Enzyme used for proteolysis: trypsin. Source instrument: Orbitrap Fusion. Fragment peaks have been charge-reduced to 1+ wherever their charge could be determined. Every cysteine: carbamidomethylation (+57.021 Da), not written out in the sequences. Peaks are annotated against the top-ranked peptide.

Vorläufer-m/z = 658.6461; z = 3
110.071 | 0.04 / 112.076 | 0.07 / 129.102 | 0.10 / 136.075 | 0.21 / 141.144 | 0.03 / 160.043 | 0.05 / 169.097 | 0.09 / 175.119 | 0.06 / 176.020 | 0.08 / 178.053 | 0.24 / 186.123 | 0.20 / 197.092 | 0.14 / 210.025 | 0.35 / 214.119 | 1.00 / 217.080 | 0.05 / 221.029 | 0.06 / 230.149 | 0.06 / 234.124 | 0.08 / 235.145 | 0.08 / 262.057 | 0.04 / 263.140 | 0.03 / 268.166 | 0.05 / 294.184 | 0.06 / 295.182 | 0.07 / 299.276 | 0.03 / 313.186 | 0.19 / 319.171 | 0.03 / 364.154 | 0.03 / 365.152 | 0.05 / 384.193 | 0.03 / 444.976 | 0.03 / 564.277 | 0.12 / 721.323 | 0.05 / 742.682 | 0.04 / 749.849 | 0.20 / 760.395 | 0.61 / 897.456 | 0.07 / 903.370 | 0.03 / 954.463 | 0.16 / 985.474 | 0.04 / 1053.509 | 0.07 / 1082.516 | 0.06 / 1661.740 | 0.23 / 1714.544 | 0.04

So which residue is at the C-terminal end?
Arginine, i.e. R.

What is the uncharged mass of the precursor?
With 1.00728 as the proton mass, (m/z − 1.00728) × 3 = 1972.916 Da.

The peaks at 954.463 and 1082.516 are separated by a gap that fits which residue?
Spacing 128.053 -> glutamine (Q), residue mass 128.059.

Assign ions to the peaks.
y1 +R = 175.119, y3 +GS = 319.171, y6 +GST = 564.277, y8 +PV = 760.395, y9 +H = 897.456, y10 +G = 954.463, y11 +Q = 1082.516, y15(2+) = 721.323, y16(2+) +G = 749.849, y17 +Y = 1661.740, b2 +VN = 214.119, b3 +V = 313.186, b2-NH3 = 197.092, b3-H2O = 295.182, a2 = 186.123, int. VY-CO = 235.145, int. VY = 263.140, H immonium = 110.071, Y immonium = 136.075

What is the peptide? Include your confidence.
VNVYGGACAQGHPVGSTGSR (99%)

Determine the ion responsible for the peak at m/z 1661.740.
The peak at m/z 1661.740 is assigned to y17, which represents the last 17 residues (YGGACAQGHPVGSTGSR), charge 1+.